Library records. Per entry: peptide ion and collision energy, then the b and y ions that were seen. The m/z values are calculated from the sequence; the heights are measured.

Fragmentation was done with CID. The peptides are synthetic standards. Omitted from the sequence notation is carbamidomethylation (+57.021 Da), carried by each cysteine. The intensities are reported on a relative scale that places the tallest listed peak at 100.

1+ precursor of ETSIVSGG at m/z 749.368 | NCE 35
mass=318.13, height=5 <b3>
mass=319.16, height=13 <y4>
mass=431.21, height=26 <b4>
mass=432.25, height=4 <y5>
mass=519.28, height=11 <y6>
mass=530.28, height=100 <b5>
mass=617.31, height=38 <b6>
mass=620.33, height=3 <y7>
mass=674.34, height=32 <b7>

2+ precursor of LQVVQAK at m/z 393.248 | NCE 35
mass=147.11, height=2 <y1>
mass=218.15, height=3 <y2>
mass=242.15, height=48 <b2>
mass=336.71, height=4 <y6++>
mass=341.22, height=12 <b3>
mass=346.21, height=4 <y3>
mass=440.29, height=2 <b4>
mass=445.28, height=30 <y4>
mass=544.35, height=100 <y5>
mass=568.35, height=2 <b5>
mass=639.38, height=2 <b6>
mass=672.40, height=5 <y6>

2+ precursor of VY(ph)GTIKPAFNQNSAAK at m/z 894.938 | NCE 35
mass=343.11, height=5 <b2>
mass=376.22, height=2 <y4>
mass=400.13, height=3 <b3>
mass=455.73, height=2 <b8++>
mass=490.26, height=2 <y5>
mass=501.17, height=11 <b4>
mass=586.28, height=6 <b10++>
mass=588.31, height=1 <y11++>
mass=614.26, height=17 <b5>
mass=618.32, height=2 <y6>
mass=723.89, height=10 <y14++>
mass=732.36, height=6 <y7>
mass=742.35, height=6 <b6>
mass=821.88, height=3 <b15++>
mass=839.41, height=1 <b7>
mass=845.40, height=20 <y15++>
mass=879.43, height=5 <y8>
mass=910.44, height=2 <b8>
mass=950.47, height=3 <y9>
mass=1047.52, height=100 <y10>
mass=1057.51, height=4 <b9>
mass=1171.55, height=2 <b10>
mass=1175.62, height=29 <y11>
mass=1288.70, height=5 <y12>
mass=1299.61, height=2 <b11>
mass=1389.75, height=1 <y13>
mass=1413.66, height=2 <b12>
mass=1571.73, height=2 <b14>
mass=1642.76, height=2 <b15>